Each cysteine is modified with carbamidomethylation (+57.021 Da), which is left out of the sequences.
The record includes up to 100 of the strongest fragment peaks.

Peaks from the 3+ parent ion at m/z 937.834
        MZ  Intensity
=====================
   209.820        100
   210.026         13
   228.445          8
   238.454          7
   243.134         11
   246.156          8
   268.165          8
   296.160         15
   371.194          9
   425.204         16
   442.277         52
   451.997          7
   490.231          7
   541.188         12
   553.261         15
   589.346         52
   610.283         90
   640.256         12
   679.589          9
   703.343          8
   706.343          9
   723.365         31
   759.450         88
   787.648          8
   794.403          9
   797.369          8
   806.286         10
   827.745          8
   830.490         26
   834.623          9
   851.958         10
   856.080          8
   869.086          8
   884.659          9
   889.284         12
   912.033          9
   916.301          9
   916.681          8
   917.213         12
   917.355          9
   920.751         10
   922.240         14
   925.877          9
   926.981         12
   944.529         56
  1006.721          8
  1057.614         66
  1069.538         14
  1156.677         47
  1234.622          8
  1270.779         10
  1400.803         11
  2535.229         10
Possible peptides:
#1 [-17.0265]-QALEQGIAQFGGLDMLVLNAGIFPVAR (99%)
Modified residues: cyclisation to pyroglutamate on the N-terminus
Formula: C128H203N33O36S
Calculated monoisotopic mass: 2810.4789 Da
Cleavages seen: 16 of 26
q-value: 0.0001
From protein: Short-chain alcohol dehydrogenase family (slr1208, P73359)
Protein positions: 469-495
Neutral mass: 2810.480 Da
Assigned peaks: 243.134 = internal-LE | 246.156 = y2 | 268.165 = a3 | 296.160 = b3 | 371.194 = internal-LEQ | 425.204 = b4 | 442.277 = y4 | 553.261 = b5 | 589.346 = y5 | 610.283 = b6 | 706.343 = b7-NH3 | 723.365 = b7 | 759.450 = y7 | 794.403 = b8 | 830.490 = y8 | 944.529 = y9 | 1057.614 = y10 | 1069.538 = b10 | 1156.677 = y11 | 1400.803 = y13

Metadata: The specimen is from Synechocystis sp. PCC 6803 substr. GT-I. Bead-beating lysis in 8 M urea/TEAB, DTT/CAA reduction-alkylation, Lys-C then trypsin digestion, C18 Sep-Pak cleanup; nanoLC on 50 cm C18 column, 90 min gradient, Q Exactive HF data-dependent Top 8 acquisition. enzyme=trypsin. Fragmentation: HCD; instrument: Q Exactive HF.